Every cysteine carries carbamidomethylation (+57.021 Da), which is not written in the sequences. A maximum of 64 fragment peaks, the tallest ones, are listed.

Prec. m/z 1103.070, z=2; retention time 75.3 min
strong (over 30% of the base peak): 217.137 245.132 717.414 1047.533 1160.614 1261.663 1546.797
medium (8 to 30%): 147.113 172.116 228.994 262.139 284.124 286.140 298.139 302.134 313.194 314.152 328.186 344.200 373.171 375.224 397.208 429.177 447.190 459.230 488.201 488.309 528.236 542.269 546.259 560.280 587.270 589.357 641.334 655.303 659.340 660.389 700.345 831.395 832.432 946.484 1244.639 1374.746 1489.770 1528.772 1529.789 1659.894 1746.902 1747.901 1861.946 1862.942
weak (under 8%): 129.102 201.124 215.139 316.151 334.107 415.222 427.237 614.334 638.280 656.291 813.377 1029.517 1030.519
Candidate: MLVDSLGDITITNDGATILDK
How sure: about even
Next best: MLVDSLGDITITNDGATLLDK - about even
The I/L forms fit the peaks equally well.
Precursor neutral mass: 2204.125 Da
Matched peaks, assuming the first:
mz,ion
147.11,y1
262.14,y2
375.22,y3
488.31,y4
589.36,y5
660.39,y6
717.41,y7
832.43,y8
946.48,y9
1047.53,y10
1160.61,y11
1261.66,y12
1374.75,y13
1489.77,y14
1546.80,y15
1659.89,y16
1746.90,y17
1861.95,y18
245.13,b2
344.20,b3
459.23,b4
546.26,b5
659.34,b6
831.40,b8
129.10,y1-H2O
1029.52,y10-H2O
1244.64,y12-NH3
1528.77,y15-H2O
641.33,b6-H2O
813.38,b8-H2O
217.14,a2
201.12,internal SL
215.14,internal IT
284.12,internal VDS-H2O
286.14,internal LGD
298.14,internal DSL-H2O
302.13,internal VDS
316.15,internal DSL
328.19,internal LVD
373.17,internal DSLG
415.22,internal LVDS
1030.52,y10-H2O isotope
1747.90,y17 isotope
1862.94,y18 isotope

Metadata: Sample details: organism: Metallosphaera javensis; material: whole cells; treatment: none (host monoculture). The enzyme used for digestion was trypsin. Measured on Orbitrap Exploris 480 (HCD).